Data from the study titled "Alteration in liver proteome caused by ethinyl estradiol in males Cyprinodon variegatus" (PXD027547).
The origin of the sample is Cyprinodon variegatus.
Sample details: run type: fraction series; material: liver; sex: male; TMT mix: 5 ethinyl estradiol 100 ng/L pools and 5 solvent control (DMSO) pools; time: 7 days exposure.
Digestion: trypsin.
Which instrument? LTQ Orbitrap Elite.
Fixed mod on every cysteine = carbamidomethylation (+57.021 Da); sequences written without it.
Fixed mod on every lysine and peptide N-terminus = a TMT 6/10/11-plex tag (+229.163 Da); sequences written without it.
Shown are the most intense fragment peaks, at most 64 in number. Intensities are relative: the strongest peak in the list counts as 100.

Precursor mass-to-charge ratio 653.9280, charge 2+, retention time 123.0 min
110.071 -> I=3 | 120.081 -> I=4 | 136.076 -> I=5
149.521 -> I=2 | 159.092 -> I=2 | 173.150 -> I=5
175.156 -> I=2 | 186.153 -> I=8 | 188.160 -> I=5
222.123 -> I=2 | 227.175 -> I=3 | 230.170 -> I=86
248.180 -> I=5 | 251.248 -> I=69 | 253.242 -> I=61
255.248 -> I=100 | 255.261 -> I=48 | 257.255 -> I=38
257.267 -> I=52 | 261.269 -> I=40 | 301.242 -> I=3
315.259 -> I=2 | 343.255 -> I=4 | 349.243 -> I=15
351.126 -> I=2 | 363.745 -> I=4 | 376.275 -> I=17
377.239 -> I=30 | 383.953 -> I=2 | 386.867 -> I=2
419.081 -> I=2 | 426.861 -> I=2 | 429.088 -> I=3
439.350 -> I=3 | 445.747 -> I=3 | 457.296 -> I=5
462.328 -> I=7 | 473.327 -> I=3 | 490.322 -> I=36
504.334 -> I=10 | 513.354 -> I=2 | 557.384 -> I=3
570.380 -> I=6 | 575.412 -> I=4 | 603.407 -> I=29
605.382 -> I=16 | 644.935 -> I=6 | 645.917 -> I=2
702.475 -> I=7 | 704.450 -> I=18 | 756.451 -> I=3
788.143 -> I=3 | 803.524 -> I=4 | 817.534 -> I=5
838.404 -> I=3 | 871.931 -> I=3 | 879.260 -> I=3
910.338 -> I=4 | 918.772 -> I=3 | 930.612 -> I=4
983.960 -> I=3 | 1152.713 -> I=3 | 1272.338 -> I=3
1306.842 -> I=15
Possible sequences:
* FLIVTQK (prob. 0.99)
Modified residues: only the fixed ones; Chemical formula: C57[13C]8H109N11[15N]2O14; Precursor mass error: -0.9 ppm; Bonds covered: 6 of 6; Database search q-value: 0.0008
Marked peaks: 230.17 [whole tag]; 490.32 [b2]; 377.24 [b1]; 603.41 [b3]; 704.45 [y4]; 376.28 [y1]; 605.38 [y3]; 349.24 [a1]; 1306.84 [p]; 504.33 [y2]; 702.48 [b4]; 462.33 [a2]; 817.53 [y5]; 457.30 [y6-NH3^2+]; 120.08 [immonium F]; 803.52 [b5]; 930.61 [y6]; 575.41 [a3]